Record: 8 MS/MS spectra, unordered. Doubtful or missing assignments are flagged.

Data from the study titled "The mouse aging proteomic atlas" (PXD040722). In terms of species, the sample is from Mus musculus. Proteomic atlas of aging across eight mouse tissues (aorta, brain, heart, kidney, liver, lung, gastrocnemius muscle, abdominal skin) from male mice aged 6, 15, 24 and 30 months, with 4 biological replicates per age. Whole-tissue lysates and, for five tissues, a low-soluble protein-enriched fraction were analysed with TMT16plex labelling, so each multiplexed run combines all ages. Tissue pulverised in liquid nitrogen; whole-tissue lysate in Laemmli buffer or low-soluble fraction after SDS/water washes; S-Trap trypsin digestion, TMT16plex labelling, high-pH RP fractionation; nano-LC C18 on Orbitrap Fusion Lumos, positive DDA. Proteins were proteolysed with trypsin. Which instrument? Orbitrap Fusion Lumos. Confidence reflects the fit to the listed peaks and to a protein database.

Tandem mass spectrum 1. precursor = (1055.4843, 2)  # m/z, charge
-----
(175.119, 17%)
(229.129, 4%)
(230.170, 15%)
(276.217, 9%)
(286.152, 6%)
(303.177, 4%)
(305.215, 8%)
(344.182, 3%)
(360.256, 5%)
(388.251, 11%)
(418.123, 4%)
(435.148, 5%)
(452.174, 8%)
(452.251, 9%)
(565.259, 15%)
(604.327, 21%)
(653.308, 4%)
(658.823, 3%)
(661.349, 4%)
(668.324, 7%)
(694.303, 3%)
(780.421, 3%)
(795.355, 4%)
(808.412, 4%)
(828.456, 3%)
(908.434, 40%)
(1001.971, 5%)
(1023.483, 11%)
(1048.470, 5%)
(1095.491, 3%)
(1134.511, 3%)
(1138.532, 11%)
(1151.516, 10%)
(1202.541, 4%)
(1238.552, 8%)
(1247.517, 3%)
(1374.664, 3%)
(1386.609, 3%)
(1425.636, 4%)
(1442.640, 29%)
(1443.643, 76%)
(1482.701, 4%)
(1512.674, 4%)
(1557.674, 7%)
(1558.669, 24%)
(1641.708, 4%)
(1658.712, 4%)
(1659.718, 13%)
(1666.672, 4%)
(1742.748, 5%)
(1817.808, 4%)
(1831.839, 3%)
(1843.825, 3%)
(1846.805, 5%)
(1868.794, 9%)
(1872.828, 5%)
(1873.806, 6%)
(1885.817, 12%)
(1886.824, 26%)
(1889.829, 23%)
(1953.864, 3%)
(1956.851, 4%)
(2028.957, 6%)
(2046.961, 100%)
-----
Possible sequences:
1) [+304.2071]-M[+15.9949]TN[+0.9840]GFSGADLTEIC[+45.9877]QR | 90%
From protein: Transitional endoplasmic reticulum ATPase (Vcp, Q01853)
Neutral mass: 2108.954 Da
Marked peaks:
y1	175.119
y2-NH3	286.152
y2	303.177
tag ion	305.215
internal LTE	344.182
y3-NH3	435.148
y3	452.174
b1	452.251
y4	565.259
b3-CH4SO	604.327
b4-CH4SO	661.349
b3	668.324
y5	694.303
y6	795.355
b5-CH4SO	808.412
y7	908.434
parent-CH4SO++	1023.483
b9-CH4SO	1138.532
y10	1151.516
b9	1202.541
y11	1238.552
y13	1442.640
y14	1557.674
y15	1658.712

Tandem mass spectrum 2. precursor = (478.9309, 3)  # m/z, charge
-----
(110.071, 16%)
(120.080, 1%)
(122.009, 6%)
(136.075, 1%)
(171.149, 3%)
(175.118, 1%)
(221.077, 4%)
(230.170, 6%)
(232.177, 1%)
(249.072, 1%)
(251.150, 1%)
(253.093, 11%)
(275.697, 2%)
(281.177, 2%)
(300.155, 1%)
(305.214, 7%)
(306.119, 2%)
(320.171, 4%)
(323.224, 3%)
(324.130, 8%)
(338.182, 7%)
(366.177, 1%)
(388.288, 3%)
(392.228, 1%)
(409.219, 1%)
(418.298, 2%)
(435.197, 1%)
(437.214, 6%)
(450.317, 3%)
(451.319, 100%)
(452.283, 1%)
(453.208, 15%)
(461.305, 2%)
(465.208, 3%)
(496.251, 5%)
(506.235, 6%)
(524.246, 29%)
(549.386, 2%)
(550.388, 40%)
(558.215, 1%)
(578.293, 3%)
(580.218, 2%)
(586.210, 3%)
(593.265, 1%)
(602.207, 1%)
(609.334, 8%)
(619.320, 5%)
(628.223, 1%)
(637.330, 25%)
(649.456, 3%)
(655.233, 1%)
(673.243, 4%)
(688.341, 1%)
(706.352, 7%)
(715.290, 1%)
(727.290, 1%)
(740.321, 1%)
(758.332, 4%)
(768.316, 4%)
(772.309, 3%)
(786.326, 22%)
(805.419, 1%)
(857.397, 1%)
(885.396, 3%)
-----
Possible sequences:
1) SLHDALC[+45.9877]VVK[+304.2071] | 90%
Neutral mass: 1433.771 Da
Marked peaks:
imm H	110.071
internal C[+45.9877]V-CO	221.077
internal C[+45.9877]V	249.072
internal LH	251.150
internal HD	253.093
y2++	275.697
internal DAL	300.155
tag ion	305.214
b3-H2O	320.171
internal HDA	324.130
b3	338.182
internal LHD	366.177
b4-H2O	435.197
internal LHDA	437.214
y1	451.319
b4	453.208
a5	496.251
b5-H2O	506.235
b5	524.246
y2	550.388
a6	609.334
b6-H2O	619.320
b6	637.330
y3	649.456
a7	758.332
b7-H2O	768.316
b7	786.326
a8	857.397
b8	885.396

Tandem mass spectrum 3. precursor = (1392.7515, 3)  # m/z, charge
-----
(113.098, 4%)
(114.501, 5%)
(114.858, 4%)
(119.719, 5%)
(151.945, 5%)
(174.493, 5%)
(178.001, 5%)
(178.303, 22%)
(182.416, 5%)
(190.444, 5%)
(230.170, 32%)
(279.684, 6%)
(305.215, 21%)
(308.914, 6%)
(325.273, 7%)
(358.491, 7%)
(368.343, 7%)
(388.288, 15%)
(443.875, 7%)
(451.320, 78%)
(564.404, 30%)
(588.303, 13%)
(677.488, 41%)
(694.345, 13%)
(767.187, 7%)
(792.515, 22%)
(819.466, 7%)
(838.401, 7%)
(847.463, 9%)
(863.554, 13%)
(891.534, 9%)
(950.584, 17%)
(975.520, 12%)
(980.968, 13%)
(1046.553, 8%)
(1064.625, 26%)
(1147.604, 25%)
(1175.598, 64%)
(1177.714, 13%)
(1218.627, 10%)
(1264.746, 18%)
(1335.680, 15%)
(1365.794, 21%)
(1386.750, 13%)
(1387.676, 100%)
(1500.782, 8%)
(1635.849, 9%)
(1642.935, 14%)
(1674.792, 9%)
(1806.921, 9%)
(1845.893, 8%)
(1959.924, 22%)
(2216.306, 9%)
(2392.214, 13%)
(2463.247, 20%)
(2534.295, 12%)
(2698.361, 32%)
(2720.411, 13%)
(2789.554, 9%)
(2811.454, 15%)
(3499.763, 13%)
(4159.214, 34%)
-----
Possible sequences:
1) (tmtpro)-QREEQAEPDGTEVADK(tmtpro)AAYLTSLNSADLLK(tmtpro) as its M+1 isotope | 99%
Monoisotopic mass: 4174.2215 Da
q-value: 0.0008
From protein: Myosin-4 (Myh4, Q5SX39)
Neutral mass: 4175.233 Da (M+1 peak)
Order not fixed by the main ion series: Q1-E4, P8-D9, G10-E12, V13-D15, Y19-L20
Marked peaks:
tag ion	305.215
y1	451.320
y2	564.404
b7++	588.303
y3	677.488
b9++	694.345
y4	792.515
a4	819.466
b4	847.463
y5	863.554
y6	950.584
b5	975.520
b6	1046.553
y7	1064.625
a7	1147.604
b7	1175.598
y8	1177.714
y9	1264.746
y10	1365.794
parent-NH3+++	1386.750
b9	1387.676
b12	1674.792
b15	1959.924
y15	2216.306
b16	2392.214
b17	2463.247
b18	2534.295

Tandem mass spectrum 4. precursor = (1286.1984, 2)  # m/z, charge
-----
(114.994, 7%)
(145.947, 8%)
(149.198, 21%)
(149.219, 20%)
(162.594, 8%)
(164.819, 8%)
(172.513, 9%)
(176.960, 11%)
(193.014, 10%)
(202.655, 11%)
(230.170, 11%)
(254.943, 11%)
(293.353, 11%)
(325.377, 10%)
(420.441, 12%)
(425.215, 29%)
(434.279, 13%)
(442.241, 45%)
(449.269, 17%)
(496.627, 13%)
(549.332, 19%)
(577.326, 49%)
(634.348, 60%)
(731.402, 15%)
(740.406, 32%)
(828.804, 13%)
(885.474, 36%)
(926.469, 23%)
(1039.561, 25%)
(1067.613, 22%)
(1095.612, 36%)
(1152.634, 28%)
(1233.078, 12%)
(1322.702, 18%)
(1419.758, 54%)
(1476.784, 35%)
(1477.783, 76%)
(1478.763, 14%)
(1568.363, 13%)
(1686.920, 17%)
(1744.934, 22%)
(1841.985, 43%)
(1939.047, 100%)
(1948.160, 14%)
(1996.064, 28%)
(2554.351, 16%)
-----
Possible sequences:
1) (tmtpro)-GSQGPPGPIGPP(ox)GLIGEQGIP(ox)GPR | 40%
Neutral mass: 2570.382 Da
Marked peaks:
y4-NH3	425.215
y4	442.241
b2	449.269
a3	549.332
b3	577.326
b4	634.348
b5	731.402
y7	740.406
b7	885.474
y9	926.469
y10	1039.561
a9	1067.613
b9	1095.612
b10	1152.634
y13	1322.702
b13	1419.758
y15	1476.784
y17	1686.920

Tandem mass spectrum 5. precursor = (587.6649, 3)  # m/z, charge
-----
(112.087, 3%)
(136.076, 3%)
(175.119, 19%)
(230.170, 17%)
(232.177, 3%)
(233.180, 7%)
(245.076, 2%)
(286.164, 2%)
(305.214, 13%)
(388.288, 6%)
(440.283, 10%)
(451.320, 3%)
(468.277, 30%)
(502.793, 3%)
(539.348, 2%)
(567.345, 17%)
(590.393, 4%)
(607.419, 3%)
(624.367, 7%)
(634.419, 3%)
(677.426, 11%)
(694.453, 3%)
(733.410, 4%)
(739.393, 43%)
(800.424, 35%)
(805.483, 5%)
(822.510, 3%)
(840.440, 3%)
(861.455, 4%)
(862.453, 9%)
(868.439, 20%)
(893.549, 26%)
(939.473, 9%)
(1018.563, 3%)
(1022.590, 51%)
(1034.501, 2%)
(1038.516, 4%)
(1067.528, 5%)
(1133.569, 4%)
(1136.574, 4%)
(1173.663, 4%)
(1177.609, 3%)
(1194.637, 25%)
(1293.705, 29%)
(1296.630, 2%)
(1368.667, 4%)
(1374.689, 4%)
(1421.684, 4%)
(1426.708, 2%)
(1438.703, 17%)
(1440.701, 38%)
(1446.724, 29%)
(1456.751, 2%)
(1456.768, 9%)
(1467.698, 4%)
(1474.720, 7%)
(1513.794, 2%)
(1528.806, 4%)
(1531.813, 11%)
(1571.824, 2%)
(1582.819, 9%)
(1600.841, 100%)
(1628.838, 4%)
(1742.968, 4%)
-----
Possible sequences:
1) (tmtpro)-YVGDEAQSK(tmtpro)R | 99%
Monoisotopic mass: 1759.9714 Da
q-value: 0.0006
Neutral mass: 1759.973 Da
Order not fixed by the main ion series: none
Marked peaks:
imm R-NH3	112.087
imm Y	136.076
y1	175.119
internal DE	245.076
tag ion	305.214
a1	440.283
b1	468.277
y6-H2O++	502.793
a2	539.348
b2	567.345
y2-NH3	590.393
y2	607.419
b3	624.367
y3-NH3	677.426
y3	694.453
b4	739.393
y4-NH3	805.483
y4	822.510
a5	840.440
b5	868.439
y5	893.549
b6	939.473
y6	1022.590
b7	1067.528
y8-NH3	1177.609
y8	1194.637
y9	1293.705

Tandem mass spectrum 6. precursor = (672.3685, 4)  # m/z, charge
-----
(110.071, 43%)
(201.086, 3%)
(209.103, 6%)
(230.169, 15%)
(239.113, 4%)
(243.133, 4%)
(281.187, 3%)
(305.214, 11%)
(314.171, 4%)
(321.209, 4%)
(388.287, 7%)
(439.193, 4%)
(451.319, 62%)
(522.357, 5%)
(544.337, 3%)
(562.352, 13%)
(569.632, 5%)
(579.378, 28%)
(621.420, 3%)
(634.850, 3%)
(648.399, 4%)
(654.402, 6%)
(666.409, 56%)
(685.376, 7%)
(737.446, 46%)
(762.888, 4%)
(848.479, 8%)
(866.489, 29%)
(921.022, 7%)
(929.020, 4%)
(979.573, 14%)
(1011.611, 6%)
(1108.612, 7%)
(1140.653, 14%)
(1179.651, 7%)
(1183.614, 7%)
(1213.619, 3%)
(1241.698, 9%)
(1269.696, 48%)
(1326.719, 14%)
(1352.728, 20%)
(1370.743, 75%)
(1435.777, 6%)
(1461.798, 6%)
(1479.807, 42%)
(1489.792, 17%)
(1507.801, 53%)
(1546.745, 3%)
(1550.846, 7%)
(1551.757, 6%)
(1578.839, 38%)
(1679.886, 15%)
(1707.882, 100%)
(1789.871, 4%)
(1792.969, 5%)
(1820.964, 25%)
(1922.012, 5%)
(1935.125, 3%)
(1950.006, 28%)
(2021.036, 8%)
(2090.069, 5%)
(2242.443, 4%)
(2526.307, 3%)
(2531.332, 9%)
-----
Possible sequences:
1) (tmtpro)-Q(-nh3)K(tmtpro)YEETHAELEASQK(tmtpro) | 70%
Neutral mass: 2685.445 Da
Marked peaks:
imm H	110.071
internal AE	201.086
internal HA	209.103
internal TH	239.113
internal EL	243.133
tag ion	305.214
internal AEL	314.171
internal ETHA	439.193
y1	451.319
y2-NH3	562.352
y2	579.378
y3-H2O	648.399
y3	666.409
y4	737.446
y5-H2O	848.479
y5	866.489
y6	979.573
b3	1011.611
y7	1108.612
b4	1140.653
y8	1179.651
a5	1241.698
b5	1269.696
b6-H2O	1352.728
b6	1370.743
a7	1479.807
b7-H2O	1489.792
b7	1507.801
a8	1550.846
b8	1578.839
a9	1679.886
b9	1707.882
a10	1792.969
b10	1820.964
a11	1922.012
b11	1950.006
b12	2021.036
b13-H2O	2090.069

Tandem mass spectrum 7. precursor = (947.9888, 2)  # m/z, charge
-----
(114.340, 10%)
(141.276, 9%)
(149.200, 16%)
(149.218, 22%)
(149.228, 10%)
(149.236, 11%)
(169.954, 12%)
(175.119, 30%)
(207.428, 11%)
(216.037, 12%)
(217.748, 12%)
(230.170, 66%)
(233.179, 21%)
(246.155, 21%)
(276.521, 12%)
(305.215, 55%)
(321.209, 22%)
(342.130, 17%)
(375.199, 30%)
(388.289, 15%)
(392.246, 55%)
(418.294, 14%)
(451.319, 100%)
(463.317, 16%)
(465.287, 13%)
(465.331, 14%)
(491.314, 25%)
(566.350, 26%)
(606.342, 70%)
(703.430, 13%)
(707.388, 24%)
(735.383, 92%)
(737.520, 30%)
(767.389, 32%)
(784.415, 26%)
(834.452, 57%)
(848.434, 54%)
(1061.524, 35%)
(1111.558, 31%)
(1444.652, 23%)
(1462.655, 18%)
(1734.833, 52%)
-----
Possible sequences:
1) (tmtpro)-SVDEVNYW(diox)DK(tmtpro) | 90%
Monoisotopic mass: 1893.9606 Da
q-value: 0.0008
From protein: 2-oxoisovalerate dehydrogenase subunit alpha, mitochondrial (Bckdha, P50136)
Neutral mass: 1893.963 Da
Order not fixed by the main ion series: N6-Y7
Marked peaks:
tag ion	305.215
b1	392.246
y1	451.319
a2	463.317
b2	491.314
y2	566.350
b3	606.342
a4	707.388
b4	735.383
y3-NH3	767.389
y3	784.415
b5	834.452
y5	1061.524
b7	1111.558
b9	1444.652

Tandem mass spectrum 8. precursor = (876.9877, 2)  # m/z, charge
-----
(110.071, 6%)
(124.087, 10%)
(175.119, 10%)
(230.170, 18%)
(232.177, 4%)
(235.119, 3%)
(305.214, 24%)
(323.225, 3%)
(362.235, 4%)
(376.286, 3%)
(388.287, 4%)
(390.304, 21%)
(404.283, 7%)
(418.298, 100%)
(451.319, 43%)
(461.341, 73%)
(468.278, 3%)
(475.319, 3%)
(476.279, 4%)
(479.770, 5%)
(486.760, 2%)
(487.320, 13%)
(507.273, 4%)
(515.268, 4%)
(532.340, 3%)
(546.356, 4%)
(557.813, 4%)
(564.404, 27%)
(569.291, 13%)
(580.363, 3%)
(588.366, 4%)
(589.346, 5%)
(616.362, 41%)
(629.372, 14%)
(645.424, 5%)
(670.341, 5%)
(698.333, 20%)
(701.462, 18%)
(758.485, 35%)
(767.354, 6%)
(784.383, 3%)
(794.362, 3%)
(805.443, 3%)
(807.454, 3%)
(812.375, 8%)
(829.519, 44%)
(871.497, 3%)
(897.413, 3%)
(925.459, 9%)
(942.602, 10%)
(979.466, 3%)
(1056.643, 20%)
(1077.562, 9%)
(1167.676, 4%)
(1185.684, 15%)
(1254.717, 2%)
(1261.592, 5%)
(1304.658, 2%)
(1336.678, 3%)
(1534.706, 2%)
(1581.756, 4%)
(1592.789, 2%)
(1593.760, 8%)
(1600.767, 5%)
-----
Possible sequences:
1) [+304.2071]-LC[+45.9877]ENIAGHLK[+304.2071] as its M+1 isotope | 90%
Neutral mass: 1751.961 Da (M+1 peak)
Marked peaks:
imm H	110.071
tag ion	305.214
a1	390.304
b1	418.298
y1	451.319
y2	564.404
y3	701.462
y4	758.485
y5	829.519
y6	942.602
y7	1056.643
y8-H2O	1167.676
y8	1185.684